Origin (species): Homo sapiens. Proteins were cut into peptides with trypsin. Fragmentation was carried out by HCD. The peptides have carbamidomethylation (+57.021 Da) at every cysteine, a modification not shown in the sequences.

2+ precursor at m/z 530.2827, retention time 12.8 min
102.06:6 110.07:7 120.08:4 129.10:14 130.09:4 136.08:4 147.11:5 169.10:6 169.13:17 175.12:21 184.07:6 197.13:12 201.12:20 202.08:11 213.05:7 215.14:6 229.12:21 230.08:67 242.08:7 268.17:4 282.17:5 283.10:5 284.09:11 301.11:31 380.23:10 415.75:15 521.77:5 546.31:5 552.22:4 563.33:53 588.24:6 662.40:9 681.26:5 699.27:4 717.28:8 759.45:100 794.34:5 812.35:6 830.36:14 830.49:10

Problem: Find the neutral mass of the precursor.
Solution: 1058.551 Da, where the mass equals 2 times (m/z − 1.00728).

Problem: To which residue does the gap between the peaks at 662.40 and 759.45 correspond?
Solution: The gap comes to 97.05. The residue that fits is proline (P), residue mass 97.05.

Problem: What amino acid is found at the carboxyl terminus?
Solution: Arginine, written R.

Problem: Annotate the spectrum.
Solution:
ion	m/z
y1 +R	175.12
y4 +PYK	563.33
y4++	282.17
y5 +V	662.40
y6 +P	759.45
y6++	380.23
y7 +A	830.49
y7++	415.75
b2 +ND	230.08
b3 +A	301.11
y4-NH3	546.31
b2-NH3	213.05
b3-H2O	283.10
b3-NH3	284.09
a2	202.08
parent-NH3++	521.77
int(AP)	169.10
int(PV-CO)	169.13
int(PV)	197.13
int(APV)	268.17
immonium Y	136.08

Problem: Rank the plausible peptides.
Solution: NDAPVPYKR
Confidence: near certain, 99%
Next best: none

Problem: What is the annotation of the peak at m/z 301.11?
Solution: m/z 301.11 is assigned as b3, that is, the first 3 residues (NDA), charge 1+.